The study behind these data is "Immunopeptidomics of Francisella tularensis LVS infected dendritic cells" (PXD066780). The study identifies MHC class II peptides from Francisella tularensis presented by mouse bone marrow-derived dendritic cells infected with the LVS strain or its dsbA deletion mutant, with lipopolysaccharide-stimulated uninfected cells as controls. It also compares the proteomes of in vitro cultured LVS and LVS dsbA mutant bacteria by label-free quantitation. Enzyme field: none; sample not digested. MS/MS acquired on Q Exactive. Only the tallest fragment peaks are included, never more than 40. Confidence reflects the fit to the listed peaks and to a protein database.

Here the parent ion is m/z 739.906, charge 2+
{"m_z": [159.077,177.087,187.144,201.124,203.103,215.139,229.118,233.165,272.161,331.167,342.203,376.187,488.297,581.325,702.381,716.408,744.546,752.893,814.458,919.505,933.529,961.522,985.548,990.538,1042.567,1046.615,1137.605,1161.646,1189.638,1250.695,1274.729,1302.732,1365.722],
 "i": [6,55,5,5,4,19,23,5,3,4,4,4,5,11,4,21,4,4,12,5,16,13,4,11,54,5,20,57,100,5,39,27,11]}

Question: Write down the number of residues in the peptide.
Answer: Its length is 14 residues.

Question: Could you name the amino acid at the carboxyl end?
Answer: It is glycine (G).

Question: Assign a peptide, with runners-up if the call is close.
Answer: IDIFARPTAGFITG [0.99]

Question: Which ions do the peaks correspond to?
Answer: 159.077 y2-18 | 177.087 y2 | 187.144 int(IT-28) | 201.124 a2 | 215.139 int(IT) | 229.118 b2 | 272.161 y3-18 | 342.203 b3 | 376.187 int(DIF) | 488.297 int(IFAR) | 702.381 b13^2+ | 716.408 b6 | 919.505 y9 | 985.548 b9 | 990.538 y10 | 1042.567 b10 | 1137.605 y11 | 1161.646 a11 | 1189.638 b11 | 1250.695 y12 | 1274.729 a12 | 1302.732 b12 | 1365.722 y13

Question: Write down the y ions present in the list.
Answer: y2, y9, y10, y11, y12 and y13.

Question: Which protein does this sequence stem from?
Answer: Monocarboxylate transporter 4 (Slc16a3, P57787, Mus musculus), residues 277 to 290.

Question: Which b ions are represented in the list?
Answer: b2, b3, b6, b9, b10, b11, b12 and b13.

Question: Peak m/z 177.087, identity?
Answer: The peak at m/z 177.087 comes from y2, that is, the last 2 residues (TG), charge 1+.